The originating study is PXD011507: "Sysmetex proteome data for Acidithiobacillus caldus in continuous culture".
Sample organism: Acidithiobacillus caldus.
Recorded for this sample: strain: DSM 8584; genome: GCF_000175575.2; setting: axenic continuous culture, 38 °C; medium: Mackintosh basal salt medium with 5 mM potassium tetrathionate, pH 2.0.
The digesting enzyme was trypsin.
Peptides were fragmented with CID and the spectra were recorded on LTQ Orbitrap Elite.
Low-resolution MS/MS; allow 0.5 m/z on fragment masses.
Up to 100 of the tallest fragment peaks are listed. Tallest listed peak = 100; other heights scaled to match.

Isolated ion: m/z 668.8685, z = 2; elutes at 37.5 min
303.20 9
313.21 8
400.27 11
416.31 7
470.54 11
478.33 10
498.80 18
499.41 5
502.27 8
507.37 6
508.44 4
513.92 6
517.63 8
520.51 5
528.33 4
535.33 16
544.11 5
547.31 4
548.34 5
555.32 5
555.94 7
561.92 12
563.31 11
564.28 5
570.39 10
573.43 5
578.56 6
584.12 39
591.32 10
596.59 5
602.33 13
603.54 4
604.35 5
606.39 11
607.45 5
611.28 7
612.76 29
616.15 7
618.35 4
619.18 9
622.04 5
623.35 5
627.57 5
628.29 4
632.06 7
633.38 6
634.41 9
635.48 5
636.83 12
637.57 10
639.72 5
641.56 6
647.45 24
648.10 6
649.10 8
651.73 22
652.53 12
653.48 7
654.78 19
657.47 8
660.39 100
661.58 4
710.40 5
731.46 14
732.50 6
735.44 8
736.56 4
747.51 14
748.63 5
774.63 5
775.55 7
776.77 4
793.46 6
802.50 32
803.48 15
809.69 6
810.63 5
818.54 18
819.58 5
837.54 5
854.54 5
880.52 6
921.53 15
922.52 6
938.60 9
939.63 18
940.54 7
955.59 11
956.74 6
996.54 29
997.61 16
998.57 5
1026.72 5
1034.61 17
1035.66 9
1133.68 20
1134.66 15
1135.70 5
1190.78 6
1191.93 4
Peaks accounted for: 303.20 [y(3)] | 416.31 [y(4)] | 602.33 [y(6)] | 731.46 [y(7)] | 802.50 [y(8)] | 939.63 [y(9)] | 470.54 [y(9)++] | 996.54 [y(10)] | 498.80 [y(10)++] | 584.12 [y(12)++] | 535.33 [b(6)] | 606.39 [b(7)] | 735.44 [b(8)] | 921.53 [b(10)] | 1034.61 [b(11)] | 1133.68 [b(12)] | 1190.78 [b(13)] | 528.33 [y(5)-NH3] | 313.21 [a(4)] | 507.37 [a(6)] | 607.45 [b(7) isotope] | 732.50 [y(7) isotope] | 736.56 [b(8) isotope] | 803.48 [y(8) isotope] | 940.54 [y(9) isotope] | 997.61 [y(10) isotope] | 1035.66 [b(11) isotope] | 1134.66 [b(12) isotope] | 1191.93 [b(13) isotope]
Assignment: LGGIGHAEGEIVGK
Estimated confidence: very strong
Not ruled out: none
Precursor mass error: +5.8 ppm; Bond coverage: 10 of 13; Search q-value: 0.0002; Observed mass: 1335.722 Da; Order not shown by the fragments: L1-G2, G3-I4, G9-E10